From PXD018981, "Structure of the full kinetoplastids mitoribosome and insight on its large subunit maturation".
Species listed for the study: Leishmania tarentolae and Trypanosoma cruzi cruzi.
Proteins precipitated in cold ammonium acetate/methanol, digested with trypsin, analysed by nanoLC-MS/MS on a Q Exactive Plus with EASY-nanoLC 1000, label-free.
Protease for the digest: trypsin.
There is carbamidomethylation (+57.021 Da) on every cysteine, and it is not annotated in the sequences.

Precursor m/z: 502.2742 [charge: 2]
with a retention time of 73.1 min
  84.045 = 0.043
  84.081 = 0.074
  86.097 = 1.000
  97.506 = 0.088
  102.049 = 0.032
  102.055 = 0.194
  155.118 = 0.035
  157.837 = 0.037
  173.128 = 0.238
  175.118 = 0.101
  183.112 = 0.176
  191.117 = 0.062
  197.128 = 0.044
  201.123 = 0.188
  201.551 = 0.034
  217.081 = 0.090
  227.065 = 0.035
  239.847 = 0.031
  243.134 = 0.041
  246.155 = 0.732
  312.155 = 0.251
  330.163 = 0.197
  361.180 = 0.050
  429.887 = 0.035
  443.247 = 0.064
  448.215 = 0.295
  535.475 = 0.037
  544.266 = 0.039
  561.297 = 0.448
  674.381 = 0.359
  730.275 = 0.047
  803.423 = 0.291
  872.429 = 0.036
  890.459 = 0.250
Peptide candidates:
- LSELLSDAR	confident
Theoretical neutral mass: 1002.5346 Da
Mass error: -0.7 ppm
Bonds covered: 8 of 8
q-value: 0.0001
Precursor neutral mass: 1002.534 Da
Residues the ladder does not order: none
Fragment ions:
- immonium E-H2O, 84.045
- immonium L/I, 86.097
- immonium E, 102.055
- a2+, 173.128
- y1+, 175.118
- b2-H2O+, 183.112
- b2+, 201.123
- internal SE, 217.081
- internal EL, 243.134
- y2+, 246.155
- b3-H2O+, 312.155
- b3+, 330.163
- y3+, 361.180
- b4+, 443.247
- y4+, 448.215
- y5-NH3+, 544.266
- y5+, 561.297
- y6+, 674.381
- y7+, 803.423
- y8+, 890.459